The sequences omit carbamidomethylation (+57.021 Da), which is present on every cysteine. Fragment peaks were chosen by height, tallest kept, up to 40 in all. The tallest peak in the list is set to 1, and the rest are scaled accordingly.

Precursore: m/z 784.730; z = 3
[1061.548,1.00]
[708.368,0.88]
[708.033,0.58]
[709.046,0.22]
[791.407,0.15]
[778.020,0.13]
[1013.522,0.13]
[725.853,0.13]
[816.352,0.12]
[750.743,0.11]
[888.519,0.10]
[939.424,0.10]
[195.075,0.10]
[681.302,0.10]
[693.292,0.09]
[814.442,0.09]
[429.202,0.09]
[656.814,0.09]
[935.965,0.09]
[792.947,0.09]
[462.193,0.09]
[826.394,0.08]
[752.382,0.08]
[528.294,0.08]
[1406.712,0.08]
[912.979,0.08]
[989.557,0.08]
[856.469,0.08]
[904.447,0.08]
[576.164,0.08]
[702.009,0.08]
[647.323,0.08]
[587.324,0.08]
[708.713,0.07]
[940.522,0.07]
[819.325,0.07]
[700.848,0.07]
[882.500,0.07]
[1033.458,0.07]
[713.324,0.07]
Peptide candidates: not identified
Observed mass: 2351.168 Da

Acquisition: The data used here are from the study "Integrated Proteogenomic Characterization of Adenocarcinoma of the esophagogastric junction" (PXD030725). organism=Homo sapiens. Conditions of this sample: material: esophagogastric junction tissue. Cleaved with trypsin. Run on autoflex.